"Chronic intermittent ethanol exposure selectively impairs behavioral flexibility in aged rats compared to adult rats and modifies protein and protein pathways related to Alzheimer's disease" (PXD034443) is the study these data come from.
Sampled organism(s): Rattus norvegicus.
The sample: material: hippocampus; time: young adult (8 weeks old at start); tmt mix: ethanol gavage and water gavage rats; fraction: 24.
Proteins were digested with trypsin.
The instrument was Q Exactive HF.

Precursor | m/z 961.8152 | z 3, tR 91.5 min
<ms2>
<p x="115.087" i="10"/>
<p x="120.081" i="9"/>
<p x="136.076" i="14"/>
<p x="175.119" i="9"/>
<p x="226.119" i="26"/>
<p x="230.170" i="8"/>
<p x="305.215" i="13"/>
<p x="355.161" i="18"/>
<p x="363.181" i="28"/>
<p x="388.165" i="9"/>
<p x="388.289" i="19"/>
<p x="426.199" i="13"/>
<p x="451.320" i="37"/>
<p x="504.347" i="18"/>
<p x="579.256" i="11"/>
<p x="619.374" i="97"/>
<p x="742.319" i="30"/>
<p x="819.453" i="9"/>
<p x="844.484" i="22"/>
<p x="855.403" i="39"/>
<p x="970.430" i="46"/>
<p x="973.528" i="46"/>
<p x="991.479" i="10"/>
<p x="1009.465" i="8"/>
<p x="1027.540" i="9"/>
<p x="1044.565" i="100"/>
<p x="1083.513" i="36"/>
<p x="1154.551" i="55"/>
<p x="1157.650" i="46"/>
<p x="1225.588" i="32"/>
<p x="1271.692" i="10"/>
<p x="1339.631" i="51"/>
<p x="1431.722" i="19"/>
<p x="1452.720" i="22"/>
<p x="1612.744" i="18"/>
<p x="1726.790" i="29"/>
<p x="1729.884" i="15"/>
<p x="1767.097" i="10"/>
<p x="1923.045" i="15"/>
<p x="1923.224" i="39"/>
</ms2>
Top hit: K(+304.21)ADPQEAINC(+57.02)LNAAIDIYTDMGR - confident, 99%
Modifications: a TMTpro tag on K1 and carbamidomethylation on C10
Error: +0.4 ppm
Matched intensity: 84%
Bond coverage: 18 of 22
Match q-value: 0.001
Protein: Beta-soluble NSF attachment protein (Napb, P85969)
Precursor neutral mass: 2882.424 Da
Explained peaks: {"imm Y": 136.076, "y(1)": 175.119, "internal PQ": 226.119, "tag ion": 305.215, "internal PQE": 355.161, "y(3)": 363.181, "internal INC(+57.02)": 388.165, "internal PQEA": 426.199, "b(2)": 504.347, "y(5)": 579.256, "b(3)": 619.374, "y(6)": 742.319, "b(5)": 844.484, "y(7)": 855.403, "y(8)": 970.430, "b(6)": 973.528, "b(7)-NH3": 1027.540, "b(7)": 1044.565, "y(9)": 1083.513, "y(10)": 1154.551, "b(8)": 1157.650, "y(11)": 1225.588, "b(9)": 1271.692, "y(12)": 1339.631, "b(10)": 1431.722, "y(13)": 1452.720, "y(14)": 1612.744, "y(15)": 1726.790, "b(13)": 1729.884}